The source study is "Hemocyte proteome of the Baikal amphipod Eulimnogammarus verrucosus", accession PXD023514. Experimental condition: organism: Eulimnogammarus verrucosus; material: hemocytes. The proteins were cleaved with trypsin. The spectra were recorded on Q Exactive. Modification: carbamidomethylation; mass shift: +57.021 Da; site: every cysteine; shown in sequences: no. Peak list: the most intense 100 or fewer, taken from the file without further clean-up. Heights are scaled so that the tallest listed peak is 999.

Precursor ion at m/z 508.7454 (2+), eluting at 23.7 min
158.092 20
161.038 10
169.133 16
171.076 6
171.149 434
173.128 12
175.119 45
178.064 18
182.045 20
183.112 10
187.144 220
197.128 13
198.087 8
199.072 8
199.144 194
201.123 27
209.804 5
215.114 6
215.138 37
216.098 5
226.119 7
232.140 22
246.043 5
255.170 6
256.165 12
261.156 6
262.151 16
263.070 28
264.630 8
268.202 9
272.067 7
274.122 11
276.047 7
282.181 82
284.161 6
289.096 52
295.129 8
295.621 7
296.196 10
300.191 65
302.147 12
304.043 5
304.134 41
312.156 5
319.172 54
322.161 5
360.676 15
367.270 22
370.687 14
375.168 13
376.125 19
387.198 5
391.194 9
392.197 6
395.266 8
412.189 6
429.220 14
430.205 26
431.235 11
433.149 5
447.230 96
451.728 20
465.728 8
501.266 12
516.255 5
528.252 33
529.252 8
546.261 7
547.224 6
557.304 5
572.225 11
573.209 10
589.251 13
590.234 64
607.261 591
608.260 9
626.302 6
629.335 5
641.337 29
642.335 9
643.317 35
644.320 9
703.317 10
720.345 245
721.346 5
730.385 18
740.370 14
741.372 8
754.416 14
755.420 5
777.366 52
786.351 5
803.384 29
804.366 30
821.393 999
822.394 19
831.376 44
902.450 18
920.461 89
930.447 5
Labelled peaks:
* 158.092 = y1-NH3
* 175.119 = y1
* 199.072 = b2-CH4SO
* 262.151 = y2
* 263.070 = b2
* 264.630 = y4++
* 312.156 = b3-CH4SO
* 391.194 = y3
* 528.252 = y4
* 529.252 = y4 isotope
* 626.302 = b5
* 641.337 = y5
* 642.335 = y5 isotope
* 754.416 = y6
* 755.420 = y6 isotope
Match: DM[Oxidation]IIHESR
P(correct): 0.90
Chemical formula: C41H69N13O15S
Bonds covered: 6 of 7
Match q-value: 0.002
Neutral mass: 1015.476 Da
Order not fixed by the main ion series: D1-M2